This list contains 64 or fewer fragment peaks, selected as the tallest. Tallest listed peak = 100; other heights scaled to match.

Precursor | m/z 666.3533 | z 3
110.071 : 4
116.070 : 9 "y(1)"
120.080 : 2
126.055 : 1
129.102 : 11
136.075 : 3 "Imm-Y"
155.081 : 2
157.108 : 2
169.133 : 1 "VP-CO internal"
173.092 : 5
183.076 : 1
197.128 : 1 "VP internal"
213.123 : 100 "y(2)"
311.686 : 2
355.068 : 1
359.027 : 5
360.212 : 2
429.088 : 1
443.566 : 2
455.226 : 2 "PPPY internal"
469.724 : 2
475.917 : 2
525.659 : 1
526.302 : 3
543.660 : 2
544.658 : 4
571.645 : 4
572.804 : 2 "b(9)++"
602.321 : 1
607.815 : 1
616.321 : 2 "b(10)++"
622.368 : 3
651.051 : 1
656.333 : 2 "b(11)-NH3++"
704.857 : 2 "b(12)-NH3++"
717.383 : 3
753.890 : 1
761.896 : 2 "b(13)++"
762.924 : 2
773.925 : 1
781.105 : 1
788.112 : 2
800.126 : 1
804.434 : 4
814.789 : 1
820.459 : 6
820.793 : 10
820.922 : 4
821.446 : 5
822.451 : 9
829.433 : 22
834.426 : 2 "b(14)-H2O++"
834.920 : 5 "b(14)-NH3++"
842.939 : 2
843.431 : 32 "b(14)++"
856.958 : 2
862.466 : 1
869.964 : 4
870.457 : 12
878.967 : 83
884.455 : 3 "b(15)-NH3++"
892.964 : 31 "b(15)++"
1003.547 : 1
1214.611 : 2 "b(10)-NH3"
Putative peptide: RPKNMTPYRSPPPYVPP
P(correct): 0.90
Not ruled out: none in contention
Mods: none | Elemental formula: C92H141N25O23S | Theoretical neutral mass: 1996.0353 Da | Explained intensity: 45% | Backbone bonds with an ion: 6 of 16 | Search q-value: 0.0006 | Source protein: Dystroglycan 1 (DAG1, Q14118) | Residues: 879-895 | Species: Homo sapiens | Measured neutral mass: 1996.038 Da

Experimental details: Taxonomy: Homo sapiens. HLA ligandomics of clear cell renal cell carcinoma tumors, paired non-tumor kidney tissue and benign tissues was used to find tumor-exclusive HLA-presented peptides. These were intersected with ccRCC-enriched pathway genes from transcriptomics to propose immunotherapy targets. The sample: material: tumor tissue; clinical group: clear cell renal cell carcinoma; extract: HLA class II peptides (Tü39 and L243 immunoprecipitation). The peptides under study were measured in the absence of a protease digestion step. Note that the data were acquired on LTQ Orbitrap with HCD fragmentation.